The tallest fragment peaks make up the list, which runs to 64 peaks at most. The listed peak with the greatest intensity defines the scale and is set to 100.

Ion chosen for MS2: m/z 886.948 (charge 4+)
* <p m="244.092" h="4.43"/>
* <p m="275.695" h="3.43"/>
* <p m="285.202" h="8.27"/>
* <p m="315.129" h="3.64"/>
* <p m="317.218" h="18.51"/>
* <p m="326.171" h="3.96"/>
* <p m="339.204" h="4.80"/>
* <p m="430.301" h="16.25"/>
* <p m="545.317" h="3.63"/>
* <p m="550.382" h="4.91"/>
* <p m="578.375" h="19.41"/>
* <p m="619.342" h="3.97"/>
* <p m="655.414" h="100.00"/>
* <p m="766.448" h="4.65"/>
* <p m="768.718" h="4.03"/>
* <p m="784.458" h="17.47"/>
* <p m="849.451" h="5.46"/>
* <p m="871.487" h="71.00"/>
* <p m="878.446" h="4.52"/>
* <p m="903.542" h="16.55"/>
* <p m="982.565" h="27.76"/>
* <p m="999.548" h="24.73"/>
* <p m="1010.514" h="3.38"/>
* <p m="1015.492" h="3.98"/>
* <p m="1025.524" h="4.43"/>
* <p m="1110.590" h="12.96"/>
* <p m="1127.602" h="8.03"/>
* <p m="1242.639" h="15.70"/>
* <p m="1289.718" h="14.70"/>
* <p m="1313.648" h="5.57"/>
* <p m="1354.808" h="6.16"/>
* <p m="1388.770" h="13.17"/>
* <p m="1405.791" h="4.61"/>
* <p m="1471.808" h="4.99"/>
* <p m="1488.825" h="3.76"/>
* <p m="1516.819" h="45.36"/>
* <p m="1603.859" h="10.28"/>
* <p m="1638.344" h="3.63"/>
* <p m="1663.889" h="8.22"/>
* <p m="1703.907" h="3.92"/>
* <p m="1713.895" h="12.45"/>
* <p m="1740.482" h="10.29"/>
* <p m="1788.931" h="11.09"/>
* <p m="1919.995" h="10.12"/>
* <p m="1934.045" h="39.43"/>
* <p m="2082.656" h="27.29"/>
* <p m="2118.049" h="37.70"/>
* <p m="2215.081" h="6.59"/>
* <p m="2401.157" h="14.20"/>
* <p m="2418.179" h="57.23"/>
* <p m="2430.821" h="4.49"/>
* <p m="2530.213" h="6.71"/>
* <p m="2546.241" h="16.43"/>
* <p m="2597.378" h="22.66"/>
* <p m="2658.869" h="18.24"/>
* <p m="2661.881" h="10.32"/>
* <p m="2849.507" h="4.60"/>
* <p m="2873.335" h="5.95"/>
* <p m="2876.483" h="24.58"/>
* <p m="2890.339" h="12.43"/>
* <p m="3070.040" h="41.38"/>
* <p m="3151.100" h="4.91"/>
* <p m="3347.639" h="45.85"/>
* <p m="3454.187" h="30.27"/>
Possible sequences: {"RKPPVPLDWAEVQSQGEEANADQQSEPQLGLK": 0.99}
Elemental formula: C153H242N44O53
Intensity explained: 62%
Backbone bonds with an ion: 19 of 31
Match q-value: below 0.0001
Protein: SUMO-activating enzyme subunit 2 (Uba2, B1WC32)
Location: 276-307
Protein's organism: Rattus norvegicus
Neutral mass: 3543.763 Da
Annotated peaks: 244.092 (int. DQ) | 285.202 (b2) | 315.129 (int. QGE) | 317.218 (y3) | 326.171 (int. PLD) | 339.204 (int. PQL) | 430.301 (y4) | 545.317 (b9++) | 550.382 (a5) | 578.375 (b5) | 619.342 (int. PPVPLD) | 655.414 (y6) | 766.448 (y7-H2O) | 784.458 (y7) | 871.487 (y8) | 903.542 (b8) | 999.548 (y9) | 1015.492 (b18-NH3++) | 1110.590 (y10-NH3) | 1127.602 (y10) | 1242.639 (y11) | 1289.718 (b11) | 1313.648 (y12) | 1388.770 (b12) | 1488.825 (a13) | 1516.819 (b13) | 1603.859 (b14) | 1713.895 (b15-H2O) | 1788.931 (b16) | 2118.049 (b19) | 2215.081 (b20-NH3) | 2401.157 (b22-NH3) | 2418.179 (b22) | 2546.241 (b23) | 2873.335 (b26-NH3) | 2890.339 (b26)

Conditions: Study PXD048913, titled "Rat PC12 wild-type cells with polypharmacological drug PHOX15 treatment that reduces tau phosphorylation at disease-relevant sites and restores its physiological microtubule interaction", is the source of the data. Source species: Rattus norvegicus. The protease here was trypsin. Instrument = Q Exactive.